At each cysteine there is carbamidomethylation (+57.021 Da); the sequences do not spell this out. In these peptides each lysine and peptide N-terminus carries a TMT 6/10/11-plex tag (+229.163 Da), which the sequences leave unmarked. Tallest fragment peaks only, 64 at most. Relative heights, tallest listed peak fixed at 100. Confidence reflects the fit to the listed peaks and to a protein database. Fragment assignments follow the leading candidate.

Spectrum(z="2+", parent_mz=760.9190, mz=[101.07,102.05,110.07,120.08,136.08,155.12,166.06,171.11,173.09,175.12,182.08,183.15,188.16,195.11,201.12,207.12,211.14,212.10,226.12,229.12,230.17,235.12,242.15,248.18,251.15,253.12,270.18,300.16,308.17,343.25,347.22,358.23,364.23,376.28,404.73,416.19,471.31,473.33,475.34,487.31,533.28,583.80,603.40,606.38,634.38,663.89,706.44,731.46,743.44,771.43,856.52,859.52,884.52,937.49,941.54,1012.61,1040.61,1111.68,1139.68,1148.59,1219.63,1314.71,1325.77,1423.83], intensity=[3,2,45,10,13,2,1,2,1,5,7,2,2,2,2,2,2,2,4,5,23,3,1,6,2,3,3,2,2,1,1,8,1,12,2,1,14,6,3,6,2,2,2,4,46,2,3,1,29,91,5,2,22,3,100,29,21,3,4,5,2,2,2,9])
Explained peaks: imm Q = 101.07; imm E = 102.05; imm H = 110.07; imm Y = 136.08; int LG = 171.11; y1 = 182.08; int VE-CO = 201.12; int VE = 229.12; cleaved tag = 230.17; int HL = 251.15; y2 = 253.12; int LGV = 270.18; int VEA = 300.16; int HLG = 308.17; b1 = 358.23; b2 = 471.31; a3 = 606.38; b3 = 634.38; a4 = 743.44; b4 = 771.43; a5 = 856.52; b5 = 884.52; b6 = 941.54; a7 = 1012.61; b7 = 1040.61; a8 = 1111.68; b8 = 1139.68
Assignment: QLYHLGVVEAY - very strong, 99%
Modifications: only the fixed ones; Chemical formula: C69[13C]4H110N15[15N]O19; Theoretical neutral mass: 1519.8238 Da; Mass error: -0.2 ppm; Share of listed intensity explained: 81%; Bonds covered: 10 of 10; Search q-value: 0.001; Protein: ATP-dependent RNA helicase A (DHX9, Q08211); Protein's organism: Homo sapiens; Specificity: one end was not made by the enzyme; Residues the ladder does not order: none

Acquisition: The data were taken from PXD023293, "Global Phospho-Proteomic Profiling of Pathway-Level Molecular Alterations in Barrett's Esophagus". organism=Homo sapiens. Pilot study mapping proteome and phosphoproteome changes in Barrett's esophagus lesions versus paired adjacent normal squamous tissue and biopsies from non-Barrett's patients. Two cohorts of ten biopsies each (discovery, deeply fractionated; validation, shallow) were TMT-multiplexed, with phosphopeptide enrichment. The sample: material: esophageal biopsy; multiplexed: Barrett's esophagus, paired adjacent normal and non-Barrett's control biopsies. Digested with trypsin. Instrument | Q Exactive HF-X. Processing: isotope clusters collapsed and converted to charge 1; other peaks left as measured.